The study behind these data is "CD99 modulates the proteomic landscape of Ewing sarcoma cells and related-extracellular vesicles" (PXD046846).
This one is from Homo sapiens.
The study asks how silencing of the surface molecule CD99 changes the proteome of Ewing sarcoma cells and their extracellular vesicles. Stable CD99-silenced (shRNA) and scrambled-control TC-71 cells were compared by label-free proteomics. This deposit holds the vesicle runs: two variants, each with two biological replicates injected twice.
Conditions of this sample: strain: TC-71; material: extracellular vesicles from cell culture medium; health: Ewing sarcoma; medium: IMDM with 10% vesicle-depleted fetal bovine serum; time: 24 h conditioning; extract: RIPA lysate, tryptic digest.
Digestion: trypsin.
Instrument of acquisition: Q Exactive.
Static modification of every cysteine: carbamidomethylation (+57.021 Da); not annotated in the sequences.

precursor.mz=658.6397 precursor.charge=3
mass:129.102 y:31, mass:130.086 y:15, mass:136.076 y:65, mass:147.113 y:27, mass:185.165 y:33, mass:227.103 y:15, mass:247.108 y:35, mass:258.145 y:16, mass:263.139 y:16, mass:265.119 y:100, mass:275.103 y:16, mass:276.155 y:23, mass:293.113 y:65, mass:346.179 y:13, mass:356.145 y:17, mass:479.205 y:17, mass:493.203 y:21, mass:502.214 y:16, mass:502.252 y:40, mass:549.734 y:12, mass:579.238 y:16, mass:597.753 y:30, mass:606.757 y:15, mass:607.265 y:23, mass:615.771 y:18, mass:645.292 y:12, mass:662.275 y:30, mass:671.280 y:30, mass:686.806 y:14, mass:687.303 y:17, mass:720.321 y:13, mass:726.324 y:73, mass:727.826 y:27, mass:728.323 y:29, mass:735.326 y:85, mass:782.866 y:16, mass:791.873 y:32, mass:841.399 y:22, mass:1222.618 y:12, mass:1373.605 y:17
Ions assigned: 147.113: y1 +K, 276.155: y2 +E, 502.252: y4 +PE, 686.806: y11++, 735.326: y12++ +P, 791.873: y13++ +L, 841.399: y14++ +V, 293.113: b2 +EY, 129.102: y1-H2O, 130.086: y1-NH3, 258.145: y2-H2O, 726.324: y12-H2O++, 782.866: y13-H2O++, 275.103: b2-H2O, 265.119: a2, 227.103: internal-EP, 263.139: internal-YV, 356.145: internal-EPE, 136.076: imm(Y), 687.303: y11++ M+1
Peptide: EYVLPSFEVQLEPEEK plus a calcium ion in place of two protons (+37.947 Da), site not determined
Confidence in the match: possible, 40%
Measured neutral mass: 1972.897 Da